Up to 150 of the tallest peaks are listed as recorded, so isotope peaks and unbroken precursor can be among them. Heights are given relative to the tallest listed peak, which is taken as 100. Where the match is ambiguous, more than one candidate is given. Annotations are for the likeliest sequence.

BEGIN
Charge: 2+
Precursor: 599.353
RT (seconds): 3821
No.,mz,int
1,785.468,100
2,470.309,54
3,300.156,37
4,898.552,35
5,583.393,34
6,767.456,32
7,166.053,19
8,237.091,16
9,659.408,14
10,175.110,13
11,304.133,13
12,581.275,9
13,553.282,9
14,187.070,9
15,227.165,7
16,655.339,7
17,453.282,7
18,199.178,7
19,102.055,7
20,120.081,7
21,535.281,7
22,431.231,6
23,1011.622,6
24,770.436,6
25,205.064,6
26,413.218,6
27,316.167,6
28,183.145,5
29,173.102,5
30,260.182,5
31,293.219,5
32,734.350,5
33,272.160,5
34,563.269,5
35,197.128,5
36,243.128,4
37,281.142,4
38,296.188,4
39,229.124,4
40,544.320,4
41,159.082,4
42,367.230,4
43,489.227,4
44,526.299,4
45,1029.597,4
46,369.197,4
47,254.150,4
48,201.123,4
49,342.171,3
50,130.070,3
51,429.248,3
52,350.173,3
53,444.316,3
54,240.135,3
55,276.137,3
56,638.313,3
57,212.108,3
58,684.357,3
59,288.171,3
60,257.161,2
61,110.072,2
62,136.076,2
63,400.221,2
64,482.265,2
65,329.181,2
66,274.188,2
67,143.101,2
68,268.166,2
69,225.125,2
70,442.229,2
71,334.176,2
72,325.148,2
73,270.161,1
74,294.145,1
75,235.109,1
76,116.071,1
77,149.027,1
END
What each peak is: y2+ at 274.188; y4+ at 470.309; y5+ at 583.393; y6+ at 785.468; y7+ at 898.552; b2+ at 187.070; b3+ at 300.156; y2-NH3+ at 257.161; y4-NH3+ at 453.282; a3+ at 272.160; internal PV at 197.128; internal LW(ox)-CO at 288.171; internal LW(ox) at 316.167; internal W(ox)IP at 413.218; internal LLW(ox) at 429.248; internal LW(ox)IP at 526.299
Best candidate: ADLLW(ox)IPVVR
ID confidence: 0.90
Modified residues: oxidation on W5
Calculated monoisotopic mass: 1196.6917 Da
Share of listed intensity explained: 49%
Backbone bonds with an ion: 6 of 9
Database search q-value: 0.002
Precursor neutral mass: 1196.691 Da
Order not fixed by the main ion series: A1-D2, P7-V8, V9-R10

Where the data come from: The peptides result from digestion with trypsin.